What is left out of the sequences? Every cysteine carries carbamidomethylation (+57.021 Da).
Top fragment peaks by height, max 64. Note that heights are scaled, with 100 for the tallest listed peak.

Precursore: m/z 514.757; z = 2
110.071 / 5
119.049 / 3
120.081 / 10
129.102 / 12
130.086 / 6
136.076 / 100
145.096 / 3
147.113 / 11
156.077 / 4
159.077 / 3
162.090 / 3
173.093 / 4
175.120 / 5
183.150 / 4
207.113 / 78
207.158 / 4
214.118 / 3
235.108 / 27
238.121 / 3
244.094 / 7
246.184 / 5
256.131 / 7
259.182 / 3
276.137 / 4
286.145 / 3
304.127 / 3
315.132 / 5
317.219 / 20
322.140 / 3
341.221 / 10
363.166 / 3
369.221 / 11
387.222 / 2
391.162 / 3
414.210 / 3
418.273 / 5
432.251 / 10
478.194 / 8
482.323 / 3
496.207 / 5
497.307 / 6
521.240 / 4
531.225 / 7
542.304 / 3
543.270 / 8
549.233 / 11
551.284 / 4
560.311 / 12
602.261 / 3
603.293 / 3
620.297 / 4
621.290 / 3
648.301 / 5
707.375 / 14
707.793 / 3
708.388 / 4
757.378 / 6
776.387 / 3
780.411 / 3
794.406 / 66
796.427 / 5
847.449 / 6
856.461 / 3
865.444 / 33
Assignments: 147.113 y1 +K, 246.184 y2 +V, 317.219 y3 +A, 432.251 y4 +D, 560.311 y5 +Q, 707.375 y6 +F, 794.406 y7 +S, 865.444 y8 +A, 235.108 b2 +YA, 322.140 b3 +S, 129.102 y1-H2O, 130.086 y1-NH3, 543.270 y5-NH3, 776.387 y7-H2O, 304.127 b3-H2O, 207.113 a2, 159.077 internal AS, 244.094 internal QD, 276.137 internal FQ, 315.132 internal QDA, 363.166 internal SFQ, 391.162 internal FQD, 478.194 internal SFQD, 120.081 Imm-F, 136.076 Imm-Y
Interpretation: YASFQDAVK - confident, 99%
PTMs: none; Formula: C47H69N11O15; Cleavages seen: 8 of 8; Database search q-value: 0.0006; Measured neutral mass: 1027.499 Da; Order taken from the database: none

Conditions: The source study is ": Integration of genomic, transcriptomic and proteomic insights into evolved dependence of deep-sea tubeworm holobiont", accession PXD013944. The sample: organism: Paraescarpia echinospica with endosymbiont; material: trophosome; setting: deep-sea cold seep. Proteins were cut into peptides with trypsin. MS/MS acquired on LTQ Orbitrap.